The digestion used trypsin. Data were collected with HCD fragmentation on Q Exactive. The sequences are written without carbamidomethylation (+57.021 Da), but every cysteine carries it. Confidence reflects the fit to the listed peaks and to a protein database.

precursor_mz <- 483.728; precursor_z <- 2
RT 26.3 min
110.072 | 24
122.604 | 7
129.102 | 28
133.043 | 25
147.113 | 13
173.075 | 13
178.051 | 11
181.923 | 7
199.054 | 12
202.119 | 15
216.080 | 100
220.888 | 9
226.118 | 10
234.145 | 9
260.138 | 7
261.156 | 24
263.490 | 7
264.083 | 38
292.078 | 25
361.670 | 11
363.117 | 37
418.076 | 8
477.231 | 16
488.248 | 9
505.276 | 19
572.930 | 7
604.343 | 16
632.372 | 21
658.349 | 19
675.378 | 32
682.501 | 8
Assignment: CMAVSR(cit)NK
Chance of being right: 0.70
Other candidates: CMAVSRN(deam)K, 0.15
Localization is not certain.
Neutral mass: 965.441 Da
Assignments for the leading candidate: 147.113 = y1+ | 261.156 = y2+ | 505.276 = y4+ | 604.343 = y5+ | 675.378 = y6+ | 292.078 = b2+ | 363.117 = b3+ | 129.102 = y1-H2O+ | 488.248 = y4-NH3+ | 658.349 = y6-NH3+ | 133.043 = a1+ | 264.083 = a2+